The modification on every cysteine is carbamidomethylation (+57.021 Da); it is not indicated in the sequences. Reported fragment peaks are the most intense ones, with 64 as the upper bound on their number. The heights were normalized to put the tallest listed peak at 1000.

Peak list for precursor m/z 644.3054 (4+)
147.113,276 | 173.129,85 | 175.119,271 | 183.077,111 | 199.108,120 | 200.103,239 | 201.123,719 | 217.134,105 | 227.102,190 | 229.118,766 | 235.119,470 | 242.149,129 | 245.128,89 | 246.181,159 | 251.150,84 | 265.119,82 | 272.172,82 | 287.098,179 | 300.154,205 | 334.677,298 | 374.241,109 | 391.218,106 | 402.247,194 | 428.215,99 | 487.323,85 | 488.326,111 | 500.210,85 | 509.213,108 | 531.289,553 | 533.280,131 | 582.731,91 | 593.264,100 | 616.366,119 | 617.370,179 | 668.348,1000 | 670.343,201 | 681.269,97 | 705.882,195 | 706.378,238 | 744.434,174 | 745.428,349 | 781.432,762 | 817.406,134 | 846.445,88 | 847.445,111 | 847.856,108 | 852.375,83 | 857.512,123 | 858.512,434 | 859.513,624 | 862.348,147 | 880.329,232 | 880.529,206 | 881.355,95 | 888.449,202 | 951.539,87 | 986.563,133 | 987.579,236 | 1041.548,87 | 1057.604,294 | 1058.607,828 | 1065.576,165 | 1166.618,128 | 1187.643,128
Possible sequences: {"HPEMADQAHM(ox)PFTNAVIHEVQR": "almost certain"}
Formula: C110H168N34O34S2 | Error: +0.8 ppm | Explained intensity: 35% | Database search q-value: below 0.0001 | From protein: Cytochrome P450 2D3 (Cyp2d3, P12938)
Assigned peaks:
175.12  y1
402.25  y3
531.29  y4
668.35  y5
334.68  y5^2
781.43  y6
391.22  y6^2
951.54  y8
1065.58  y9
1166.62  y10
705.88  y12^2
235.12  b2
681.27  b6
509.21  b9^2
582.73  b10^2
847.86  b15^2
862.35  b8-H2O
500.21  b9-H2O^2
706.38  y12^2 13C
Probably mixed in: VEAQLQELQVK (2+), giving y1 147.11, b2 229.12, y2 246.18, b3 300.15, y3 374.24, b4 428.22, y4 487.32, y5 616.37, y7 857.51

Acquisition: Organism: Rattus norvegicus. Experimental condition: strain: Sprague-Dawley; material: liver; treatment: none (standard diet alone); dose: 0 mg/kg body weight; medium: standard diet; time: 12 weeks. Peptides were generated by digestion with trypsin. The instrument was Q Exactive, and the fragmentation method was HCD.